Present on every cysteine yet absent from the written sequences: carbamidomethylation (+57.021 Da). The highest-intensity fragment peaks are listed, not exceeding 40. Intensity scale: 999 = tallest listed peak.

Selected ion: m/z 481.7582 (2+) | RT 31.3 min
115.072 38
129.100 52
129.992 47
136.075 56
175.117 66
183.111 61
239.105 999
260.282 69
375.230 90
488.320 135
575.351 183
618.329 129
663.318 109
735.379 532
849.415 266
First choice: LNCSLLSR (very strong)
Chemical formula: C39H71N13O13S
Share of listed intensity explained: 45%
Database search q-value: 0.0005
Precursor neutral mass: 961.502 Da
Peaks accounted for: {"175.117": "y_1", "375.230": "y_3", "488.320": "y_4", "575.351": "y_5", "735.379": "y_6", "849.415": "y_7"}

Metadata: Sample origin: Drosophila melanogaster. S2 nuclear extract immunoprecipitated with antibody-coupled protein A Sepharose, SDS elution, TCA precipitation, SDC reduction/alkylation, trypsin digestion, SDB-RPS StageTip cleanup; nanoLC C18 reverse phase, Orbitrap Fusion Lumos, DDA with HCD. Sample conditions: strain: S2 cells; material: nuclear extract; extract: immunoprecipitation eluate. Peptides were produced with trypsin as the protease. Which instrument? Orbitrap Fusion Lumos.